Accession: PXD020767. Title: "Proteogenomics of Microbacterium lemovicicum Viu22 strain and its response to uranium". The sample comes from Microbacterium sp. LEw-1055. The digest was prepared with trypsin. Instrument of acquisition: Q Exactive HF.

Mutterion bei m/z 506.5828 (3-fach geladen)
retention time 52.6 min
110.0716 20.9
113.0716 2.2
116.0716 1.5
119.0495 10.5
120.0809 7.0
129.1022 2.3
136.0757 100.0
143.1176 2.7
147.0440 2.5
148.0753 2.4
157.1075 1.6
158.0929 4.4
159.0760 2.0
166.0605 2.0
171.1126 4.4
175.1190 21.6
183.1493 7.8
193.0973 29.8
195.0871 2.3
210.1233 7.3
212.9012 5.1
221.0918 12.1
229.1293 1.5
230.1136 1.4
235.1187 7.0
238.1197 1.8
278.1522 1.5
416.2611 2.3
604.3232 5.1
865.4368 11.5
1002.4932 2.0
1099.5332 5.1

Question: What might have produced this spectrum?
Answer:
* YGTPPHGGFGMGLAR - 99%

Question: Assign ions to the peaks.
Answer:
y_1	175.1190
y_4	416.2611
y_6	604.3232
y_9	865.4368
y_10	1002.4932
b_2	221.0918
y_1-18	157.1075
y_1-17	158.0929
y_2-17	229.1293
a_2	193.0973
int. GL-28	143.1176
int. GT	159.0760
int. GL	171.1126
int. HG	195.0871
int. PH	235.1187
imm(H)	110.0716
imm(F)	120.0809
imm(Y)	136.0757

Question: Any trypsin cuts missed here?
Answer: No missed cleavages.